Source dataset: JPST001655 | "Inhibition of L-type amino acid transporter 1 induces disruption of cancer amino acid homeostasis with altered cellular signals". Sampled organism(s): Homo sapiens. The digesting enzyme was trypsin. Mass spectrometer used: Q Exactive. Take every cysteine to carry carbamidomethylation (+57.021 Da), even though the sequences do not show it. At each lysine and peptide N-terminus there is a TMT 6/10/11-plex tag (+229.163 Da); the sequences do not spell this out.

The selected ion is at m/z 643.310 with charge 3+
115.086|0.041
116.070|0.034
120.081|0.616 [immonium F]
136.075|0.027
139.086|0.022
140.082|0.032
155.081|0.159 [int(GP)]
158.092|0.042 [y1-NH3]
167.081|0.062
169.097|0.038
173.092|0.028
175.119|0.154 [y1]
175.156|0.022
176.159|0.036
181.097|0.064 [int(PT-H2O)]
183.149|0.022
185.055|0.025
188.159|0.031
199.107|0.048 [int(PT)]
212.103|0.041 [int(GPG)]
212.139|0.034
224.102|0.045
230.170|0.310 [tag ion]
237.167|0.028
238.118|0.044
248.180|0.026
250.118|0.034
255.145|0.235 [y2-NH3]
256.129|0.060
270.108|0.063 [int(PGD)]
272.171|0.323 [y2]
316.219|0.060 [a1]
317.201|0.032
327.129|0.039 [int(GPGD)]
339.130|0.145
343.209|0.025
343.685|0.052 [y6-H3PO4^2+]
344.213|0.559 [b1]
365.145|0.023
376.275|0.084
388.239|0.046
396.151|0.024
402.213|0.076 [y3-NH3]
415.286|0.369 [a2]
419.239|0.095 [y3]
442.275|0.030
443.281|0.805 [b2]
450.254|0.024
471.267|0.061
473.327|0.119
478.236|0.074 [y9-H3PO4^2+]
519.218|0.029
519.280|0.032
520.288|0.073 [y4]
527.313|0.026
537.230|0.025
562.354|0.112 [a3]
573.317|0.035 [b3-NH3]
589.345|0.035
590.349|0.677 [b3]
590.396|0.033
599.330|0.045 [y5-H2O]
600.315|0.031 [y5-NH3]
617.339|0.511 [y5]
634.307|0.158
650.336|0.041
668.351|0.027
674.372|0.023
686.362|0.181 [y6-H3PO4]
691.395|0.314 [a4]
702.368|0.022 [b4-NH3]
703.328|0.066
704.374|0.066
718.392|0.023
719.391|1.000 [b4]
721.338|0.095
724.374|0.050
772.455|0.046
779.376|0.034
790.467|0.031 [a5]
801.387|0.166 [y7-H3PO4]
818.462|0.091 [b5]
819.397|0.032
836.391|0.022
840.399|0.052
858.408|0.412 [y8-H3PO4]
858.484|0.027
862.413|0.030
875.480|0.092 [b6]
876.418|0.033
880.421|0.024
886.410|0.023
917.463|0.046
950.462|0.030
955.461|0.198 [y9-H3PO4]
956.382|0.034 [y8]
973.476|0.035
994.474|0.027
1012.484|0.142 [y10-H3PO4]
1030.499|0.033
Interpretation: NVFEVGPGDS(+79.97)PTFPR
Conf.: very high, 99%
Other possibilities: nothing close
Mods: phosphorylation on S10 | Molecular formula: C81[13C]4H128N20[15N]O28P | Theoretical neutral mass: 1926.9080 Da | Bond coverage: 12 of 14 | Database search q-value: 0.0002 | Protein match: Mitogen-activated protein kinase kinase kinase 11 (MAP3K11, Q16584) | Protein positions: 515-529 | Species: Homo sapiens | Measured neutral mass: 1926.908 Da | Residues whose order the peaks leave open: G8-S10